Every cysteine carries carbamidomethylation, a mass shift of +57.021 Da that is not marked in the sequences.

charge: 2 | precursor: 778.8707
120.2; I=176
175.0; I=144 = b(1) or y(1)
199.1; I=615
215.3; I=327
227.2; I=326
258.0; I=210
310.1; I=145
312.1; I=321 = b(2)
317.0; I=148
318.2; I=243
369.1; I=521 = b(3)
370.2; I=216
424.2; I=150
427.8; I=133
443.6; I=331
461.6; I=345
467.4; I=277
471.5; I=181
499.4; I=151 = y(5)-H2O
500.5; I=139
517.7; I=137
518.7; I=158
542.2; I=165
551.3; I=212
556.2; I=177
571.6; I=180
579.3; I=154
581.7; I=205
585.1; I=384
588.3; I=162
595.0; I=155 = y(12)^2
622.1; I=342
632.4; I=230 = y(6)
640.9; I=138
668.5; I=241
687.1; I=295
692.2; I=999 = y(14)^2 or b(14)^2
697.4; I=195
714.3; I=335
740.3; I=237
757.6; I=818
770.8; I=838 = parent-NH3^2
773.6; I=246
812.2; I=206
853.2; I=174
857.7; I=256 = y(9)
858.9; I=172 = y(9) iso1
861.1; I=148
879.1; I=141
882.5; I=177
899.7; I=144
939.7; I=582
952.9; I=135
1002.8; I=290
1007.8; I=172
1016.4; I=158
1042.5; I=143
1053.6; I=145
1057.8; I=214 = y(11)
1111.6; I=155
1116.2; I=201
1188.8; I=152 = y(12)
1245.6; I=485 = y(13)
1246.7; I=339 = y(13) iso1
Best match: (carb)-MHGMSLGPADLAASR
P(correct): 75%
Measured neutral mass: 1555.727 Da

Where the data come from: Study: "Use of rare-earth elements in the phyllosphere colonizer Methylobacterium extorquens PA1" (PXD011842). This sample is of Methylorubrum extorquens PA1 origin. Sample conditions: strain: PA1; material: bacterial cells. Digestion protease: trypsin. Setup: Orbitrap Fusion, HCD. Fragment masses are of low resolution, good to about 0.5 m/z.